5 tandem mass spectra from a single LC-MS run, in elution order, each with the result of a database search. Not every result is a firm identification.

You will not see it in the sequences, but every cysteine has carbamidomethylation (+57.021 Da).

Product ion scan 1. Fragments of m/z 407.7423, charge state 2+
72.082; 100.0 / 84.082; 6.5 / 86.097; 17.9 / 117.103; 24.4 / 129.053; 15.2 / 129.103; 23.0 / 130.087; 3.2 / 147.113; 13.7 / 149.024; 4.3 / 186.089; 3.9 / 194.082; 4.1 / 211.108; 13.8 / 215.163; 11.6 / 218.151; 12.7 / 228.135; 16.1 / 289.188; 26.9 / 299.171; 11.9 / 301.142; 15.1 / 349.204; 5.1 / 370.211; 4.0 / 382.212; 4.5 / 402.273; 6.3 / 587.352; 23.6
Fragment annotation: imm(V) = 72.082, imm(K-NH3) = 84.082, imm(L/I) = 86.097, y1-H2O = 129.103, y1-NH3 = 130.087, y1 = 147.113, internal NA = 186.089, b2-NH3 = 211.108, y2 = 218.151, b2 = 228.135, y3 = 289.188, internal NAI = 299.171, internal NAIA = 370.211, y4 = 402.273, y6 = 587.352
Suggested sequence: VQNAIAAK
Match confidence: very likely
Other contenders: none in contention
Modifications: none; Mass error: -1.0 ppm; Cleavages seen: 5 of 7; Order taken from the database: V1-Q2, N3-A4

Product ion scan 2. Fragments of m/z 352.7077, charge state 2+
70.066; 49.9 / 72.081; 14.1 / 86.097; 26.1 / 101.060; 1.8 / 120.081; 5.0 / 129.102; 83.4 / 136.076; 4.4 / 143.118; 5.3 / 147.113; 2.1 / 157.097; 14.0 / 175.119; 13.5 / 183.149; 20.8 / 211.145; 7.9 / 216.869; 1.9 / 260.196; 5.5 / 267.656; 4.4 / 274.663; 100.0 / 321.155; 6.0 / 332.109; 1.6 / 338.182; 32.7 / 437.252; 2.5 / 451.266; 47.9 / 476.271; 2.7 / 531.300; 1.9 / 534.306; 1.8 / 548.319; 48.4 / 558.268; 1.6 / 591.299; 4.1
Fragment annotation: nothing assigned
Suggested sequence: unassigned

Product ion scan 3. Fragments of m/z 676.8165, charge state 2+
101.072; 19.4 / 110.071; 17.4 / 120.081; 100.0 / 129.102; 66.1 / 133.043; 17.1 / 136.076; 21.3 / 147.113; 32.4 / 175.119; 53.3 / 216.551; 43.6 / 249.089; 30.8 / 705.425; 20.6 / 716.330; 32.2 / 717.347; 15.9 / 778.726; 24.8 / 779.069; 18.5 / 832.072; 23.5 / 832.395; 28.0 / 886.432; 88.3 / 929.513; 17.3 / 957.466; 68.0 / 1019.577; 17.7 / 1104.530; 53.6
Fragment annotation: imm(Q) = 101.072, imm(F) = 120.081, y1 = 175.119, b2 = 249.089, y6 = 716.330, y8 = 886.432, y9 = 957.466, y10 = 1104.530
Suggested sequence: M[Oxidation]TFAGLSNPQDR
Match confidence: very likely
Other contenders: none in contention
Modifications: oxidation on M1; Mass error: -0.4 ppm; Cleavages seen: 5 of 11; Order taken from the database: M1-T2, G5-L6, S7-D11

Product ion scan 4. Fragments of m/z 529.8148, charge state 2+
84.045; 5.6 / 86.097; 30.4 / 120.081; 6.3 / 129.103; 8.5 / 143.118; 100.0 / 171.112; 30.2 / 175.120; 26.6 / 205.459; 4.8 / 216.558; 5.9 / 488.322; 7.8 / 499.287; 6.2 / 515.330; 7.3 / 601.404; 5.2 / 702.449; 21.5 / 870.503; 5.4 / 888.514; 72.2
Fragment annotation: imm(E-H2O) = 84.045, imm(L/I) = 86.097, a2 = 143.118, b2 = 171.112, y1 = 175.120, y4 = 488.322, y5 = 601.404, y6 = 702.449, y8-H2O = 870.503, y8 = 888.514
Suggested sequence: AVGETITLVR
Match confidence: very likely
Other contenders: none in contention
Modifications: none; Mass error: +1.8 ppm; Cleavages seen: 5 of 9; Order taken from the database: A1-V2, G3-E4, T7-V9

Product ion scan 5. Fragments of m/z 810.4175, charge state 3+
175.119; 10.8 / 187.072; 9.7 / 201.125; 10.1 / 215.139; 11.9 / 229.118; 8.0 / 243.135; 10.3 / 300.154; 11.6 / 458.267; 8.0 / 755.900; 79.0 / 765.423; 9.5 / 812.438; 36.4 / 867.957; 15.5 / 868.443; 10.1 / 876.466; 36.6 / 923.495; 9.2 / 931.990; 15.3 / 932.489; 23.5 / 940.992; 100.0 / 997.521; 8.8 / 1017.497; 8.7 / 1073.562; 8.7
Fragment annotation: nothing assigned
Suggested sequence: unidentified

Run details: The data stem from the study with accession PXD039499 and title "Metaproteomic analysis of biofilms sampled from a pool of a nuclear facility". Conditions of this sample: organism: biofilm bacterial community (Sphingomonas, Caulobacter, Acidovorax); material: biofilm scraped from pool wall; setting: storage pool for radioactive materials in a nuclear facility. The digesting enzyme was trypsin. Recorded on Q Exactive HF.